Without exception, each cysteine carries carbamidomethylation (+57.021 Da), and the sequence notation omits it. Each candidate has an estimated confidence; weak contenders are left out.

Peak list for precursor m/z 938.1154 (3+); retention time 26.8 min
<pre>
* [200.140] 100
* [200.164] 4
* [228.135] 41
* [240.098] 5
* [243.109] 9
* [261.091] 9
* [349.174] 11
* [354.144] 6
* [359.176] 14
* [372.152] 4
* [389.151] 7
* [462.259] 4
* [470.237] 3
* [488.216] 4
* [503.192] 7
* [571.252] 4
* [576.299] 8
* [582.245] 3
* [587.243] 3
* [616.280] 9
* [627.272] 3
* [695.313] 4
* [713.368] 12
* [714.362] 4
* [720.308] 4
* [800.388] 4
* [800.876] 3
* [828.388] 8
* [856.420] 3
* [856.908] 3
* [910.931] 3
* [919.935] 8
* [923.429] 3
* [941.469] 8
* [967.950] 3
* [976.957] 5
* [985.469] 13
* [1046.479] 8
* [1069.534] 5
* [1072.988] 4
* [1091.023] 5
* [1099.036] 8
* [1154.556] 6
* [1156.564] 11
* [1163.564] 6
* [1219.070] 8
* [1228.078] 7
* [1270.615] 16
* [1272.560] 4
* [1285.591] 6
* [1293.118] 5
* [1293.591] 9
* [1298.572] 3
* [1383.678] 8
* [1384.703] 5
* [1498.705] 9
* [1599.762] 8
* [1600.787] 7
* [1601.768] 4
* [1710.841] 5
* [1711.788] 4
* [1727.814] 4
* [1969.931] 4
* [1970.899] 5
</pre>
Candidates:
1) NIMEQNINQQTDINSQLDHNISDK (confidence 0.99)
Molecular formula: C114H186N36O45S
Calculated mass: 2811.3093 Da
Mass error: +5.3 ppm
Matched intensity: 74%
Backbone bonds with an ion: 18 of 23
Order not fixed by the main ion series: N1-I2, N6-I7, N8-Q9, S22-K24
Ion assignments:
a_2: 200.140
b_2: 228.135
int. QN: 243.109
int. ME: 261.091
y_3: 349.174
int. EQN-H2O: 354.144
b_3: 359.176
int. EQN: 372.152
int. MEQ: 389.151
y_4: 462.259
int. QNIN: 470.237
b_4: 488.216
int. MEQN: 503.192
y_5: 576.299
b_5: 616.280
y_6: 713.368
y_14²⁺: 800.388
y_7: 828.388
y_16-NH3²⁺: 919.935
y_8: 941.469
y_17-NH3²⁺: 976.957
y_17²⁺: 985.469
y_9: 1069.534
y_19²⁺: 1099.036
y_20-NH3²⁺: 1154.556
y_10: 1156.564
y_21-NH3²⁺: 1219.070
y_11: 1270.615
y_22²⁺: 1293.118
y_12: 1383.678
y_13: 1498.705
y_14: 1599.762
y_15: 1727.814
y_17: 1969.931

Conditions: Recorded for this sample: organism: Plasmodium falciparum; strain: NF54; extract: streptavidin pull-down of biotinylated proteins; method: nanoLC-MS/MS Orbitrap Exploris 480 DDA positive mode. Protein digestion was performed with trypsin. The peptide ions were fragmented by HCD.